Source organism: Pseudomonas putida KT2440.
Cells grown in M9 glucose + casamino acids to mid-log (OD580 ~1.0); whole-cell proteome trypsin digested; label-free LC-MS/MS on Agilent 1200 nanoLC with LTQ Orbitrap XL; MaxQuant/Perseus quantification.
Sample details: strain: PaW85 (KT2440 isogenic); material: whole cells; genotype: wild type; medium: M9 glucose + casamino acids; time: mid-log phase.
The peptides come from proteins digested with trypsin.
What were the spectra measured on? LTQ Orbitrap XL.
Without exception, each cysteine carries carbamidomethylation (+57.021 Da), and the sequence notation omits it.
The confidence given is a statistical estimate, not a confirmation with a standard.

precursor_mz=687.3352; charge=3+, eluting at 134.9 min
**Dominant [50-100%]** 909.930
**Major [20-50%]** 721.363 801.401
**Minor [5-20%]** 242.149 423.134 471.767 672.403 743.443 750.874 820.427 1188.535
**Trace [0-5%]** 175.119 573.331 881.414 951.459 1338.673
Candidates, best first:
1. LQGCTSQVEDWTRPLGGR - very likely, 90%
PTMs: only the fixed ones; Calculated mass: 2058.9905 Da; Bonds covered: 6 of 17; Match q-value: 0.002; Protein: 3-oxoacyl-(Acyl-carrier-protein) reductase (PP_0581, Q88QB3); Position in protein: 204-221; Observed mass: 2058.984 Da
Marked peaks: y1 at 175.119, y8++ at 471.767, y13++ at 750.874, y14++ at 801.401, y15++ at 881.414, y16++ at 909.930, b2 at 242.149